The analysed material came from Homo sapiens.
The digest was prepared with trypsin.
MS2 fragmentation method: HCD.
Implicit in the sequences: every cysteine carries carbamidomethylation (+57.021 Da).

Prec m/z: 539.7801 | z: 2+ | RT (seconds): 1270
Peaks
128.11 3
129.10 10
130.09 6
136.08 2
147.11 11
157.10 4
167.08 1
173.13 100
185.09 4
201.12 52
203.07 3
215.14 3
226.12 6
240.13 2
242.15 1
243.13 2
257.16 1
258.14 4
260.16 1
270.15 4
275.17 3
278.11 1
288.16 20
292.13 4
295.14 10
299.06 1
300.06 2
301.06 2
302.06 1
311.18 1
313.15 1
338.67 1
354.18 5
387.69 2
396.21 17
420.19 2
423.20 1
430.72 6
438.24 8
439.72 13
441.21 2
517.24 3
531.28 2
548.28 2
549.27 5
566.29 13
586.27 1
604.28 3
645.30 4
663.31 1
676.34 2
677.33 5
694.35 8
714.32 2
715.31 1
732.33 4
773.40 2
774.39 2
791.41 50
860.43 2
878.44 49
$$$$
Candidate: SLSPQQYQK (0.99)
Chemical formula: C47H75N13O16; Precursor error: +0.2 ppm; Intensity explained: 91%; Backbone bonds with an ion: 7 of 8; Organism: Homo sapiens; Order not fixed by the main ion series: S1-L2
Identified fragments: y(1)-18 (129.10) | y(1)-17 (130.09) | imm Y (136.08) | y(1) (147.11) | SP-28 internal (157.10) | SP-18 internal (167.08) | a(2) (173.13) | SP internal (185.09) | b(2) (201.12) | PQ internal (226.12) | y(2)-18 (257.16) | y(2)-17 (258.14) | a(3) (260.16) | b(3)-18 (270.15) | y(2) (275.17) | b(3) (288.16) | QY internal (292.13) | SPQ-18 internal (295.14) | SPQ internal (313.15) | PQQ internal (354.18) | y(6)-17(2+) (387.69) | y(6)(2+) (396.21) | QQY internal (420.19) | y(7)-18(2+) (430.72) | y(3) (438.24) | y(7)(2+) (439.72) | SPQQ internal (441.21) | PQQY internal (517.24) | y(4)-18 (548.28) | y(4)-17 (549.27) | y(4) (566.29) | PQQYQ internal (645.30) | y(5)-17 (677.33) | y(5) (694.35) | y(6) (791.41) | y(7)-18 (860.43) | y(7) (878.44)